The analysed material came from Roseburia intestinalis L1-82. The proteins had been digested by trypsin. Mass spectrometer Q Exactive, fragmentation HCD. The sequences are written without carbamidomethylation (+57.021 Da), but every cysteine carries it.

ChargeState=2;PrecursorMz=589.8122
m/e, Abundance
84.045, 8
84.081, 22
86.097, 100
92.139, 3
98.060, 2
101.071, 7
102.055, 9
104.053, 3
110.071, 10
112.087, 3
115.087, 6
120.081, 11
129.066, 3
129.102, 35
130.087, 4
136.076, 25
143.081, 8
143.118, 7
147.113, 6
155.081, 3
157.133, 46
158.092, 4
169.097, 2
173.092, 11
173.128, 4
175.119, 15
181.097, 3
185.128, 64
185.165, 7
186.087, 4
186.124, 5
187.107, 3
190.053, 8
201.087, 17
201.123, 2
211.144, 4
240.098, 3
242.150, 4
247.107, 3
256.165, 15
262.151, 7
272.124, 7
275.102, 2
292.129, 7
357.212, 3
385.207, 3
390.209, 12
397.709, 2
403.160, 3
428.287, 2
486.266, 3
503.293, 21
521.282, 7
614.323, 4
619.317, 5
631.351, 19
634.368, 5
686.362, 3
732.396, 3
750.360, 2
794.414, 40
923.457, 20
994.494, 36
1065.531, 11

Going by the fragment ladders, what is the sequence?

The precursor ion (m/z 589.8122, charge 2+) has a neutral mass of 1177.610 Da.

For the y series, read from the C-terminus and start from water plus a proton (19.018):
y1 175.119: +156.101 = R
y2 262.151: +87.032 = S
y3 390.209: +128.058 = Q
y4 503.293: +113.084 = L/I
y5 631.351: +128.058 = Q
y6 794.414: +163.063 = Y
y7 923.457: +129.043 = E
y8 994.494: +71.037 = A
y9 1065.531: +71.037 = A
Taking the last y ion from MH+ leaves 113.09 = L/I

b ladder as read from the N-terminus, with a proton (1.007) as the base:
b2 185.128: +184.121 = maybe A + L/I; order not shown
b3 256.165: +71.037 = A
b4 385.207: +129.042 = E

LAAEYQLQSR matches; calculated mass 1177.609 Da. Note that the steps do not separate L from I.

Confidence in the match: 99%
Annotation:
* 86.097 = imm. L/I
* 185.128 = b2
* 157.133 = a2
* 794.414 = y6
* 994.494 = y8
* 136.076 = imm. Y
* 503.293 = y4
* 923.457 = y7
* 631.351 = y5
* 201.087 = internal AE
* 256.165 = b3
* 175.119 = y1
* 390.209 = y3
* 173.092 = internal AE-CO
* 1065.531 = y9
* 102.055 = imm. E
* 143.081 = internal AA
* 84.045 = imm. E-H2O
* 272.124 = internal AAE
* 262.151 = y2
* 292.129 = internal YQ
* 101.071 = imm. Q
* 115.087 = internal AA-CO
* 158.092 = y1-NH3
* 614.323 = y5-NH3
* 242.150 = internal QL
* 385.207 = b4
* 357.212 = a4
* 112.087 = imm. R-NH3
* 486.266 = y4-NH3
* 397.709 = y6^2